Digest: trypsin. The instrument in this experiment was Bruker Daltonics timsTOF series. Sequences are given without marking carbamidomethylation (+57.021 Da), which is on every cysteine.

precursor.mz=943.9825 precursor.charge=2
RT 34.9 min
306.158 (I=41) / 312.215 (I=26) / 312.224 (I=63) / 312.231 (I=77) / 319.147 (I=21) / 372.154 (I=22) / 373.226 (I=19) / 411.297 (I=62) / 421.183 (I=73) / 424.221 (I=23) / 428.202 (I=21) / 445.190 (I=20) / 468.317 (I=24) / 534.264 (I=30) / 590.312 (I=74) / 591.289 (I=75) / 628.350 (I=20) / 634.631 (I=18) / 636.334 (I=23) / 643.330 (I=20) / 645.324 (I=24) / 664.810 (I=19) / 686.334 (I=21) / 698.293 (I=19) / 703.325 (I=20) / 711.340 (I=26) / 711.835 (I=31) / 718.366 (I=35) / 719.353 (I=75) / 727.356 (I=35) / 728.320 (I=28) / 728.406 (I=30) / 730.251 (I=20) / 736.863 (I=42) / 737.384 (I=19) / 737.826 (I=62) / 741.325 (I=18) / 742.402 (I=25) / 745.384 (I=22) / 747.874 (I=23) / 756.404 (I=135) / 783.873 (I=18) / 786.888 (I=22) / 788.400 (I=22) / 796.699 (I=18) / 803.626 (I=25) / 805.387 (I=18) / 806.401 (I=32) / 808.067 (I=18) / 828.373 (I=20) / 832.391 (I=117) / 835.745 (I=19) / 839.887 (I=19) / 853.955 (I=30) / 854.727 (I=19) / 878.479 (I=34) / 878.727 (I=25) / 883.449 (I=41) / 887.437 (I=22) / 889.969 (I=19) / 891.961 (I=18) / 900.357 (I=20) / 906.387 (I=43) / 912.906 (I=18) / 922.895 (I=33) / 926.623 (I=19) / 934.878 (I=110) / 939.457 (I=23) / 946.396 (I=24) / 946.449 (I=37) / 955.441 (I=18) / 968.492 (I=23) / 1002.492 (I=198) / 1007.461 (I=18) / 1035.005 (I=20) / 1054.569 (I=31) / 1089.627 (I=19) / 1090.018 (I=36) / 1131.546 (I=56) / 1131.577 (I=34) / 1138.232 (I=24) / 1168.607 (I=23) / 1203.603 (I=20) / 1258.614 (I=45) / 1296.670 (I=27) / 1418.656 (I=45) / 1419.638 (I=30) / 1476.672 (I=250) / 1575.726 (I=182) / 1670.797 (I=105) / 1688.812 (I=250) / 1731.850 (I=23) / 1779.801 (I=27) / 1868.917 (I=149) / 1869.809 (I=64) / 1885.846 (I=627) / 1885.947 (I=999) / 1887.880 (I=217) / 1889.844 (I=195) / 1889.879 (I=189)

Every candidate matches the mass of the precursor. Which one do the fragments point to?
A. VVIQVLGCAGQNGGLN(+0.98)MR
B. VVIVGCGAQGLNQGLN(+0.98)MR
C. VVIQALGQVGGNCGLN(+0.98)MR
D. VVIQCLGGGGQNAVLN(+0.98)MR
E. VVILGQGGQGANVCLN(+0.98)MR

Choose B, VVIVGCGAQGLNQGLN(+0.98)MR. How many b and y ions match? 8 for A, 18 for B, 8 for C, 6 for D and 7 for E.

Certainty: very high
Identified fragments: y2 = 306.158, int VIV = 312.224, b3 = 312.231, b4 = 411.297, y3 = 421.183, b5 = 468.317, y4 = 534.264, y5 = 591.289, b6 = 628.350, y6 = 719.353, a8 = 728.406, b8 = 756.404, b11 = 1054.569, y10 = 1131.546, b12 = 1168.607, b13 = 1296.670, y13 = 1419.638, y14 = 1476.672, y15 = 1575.726, y16 = 1688.812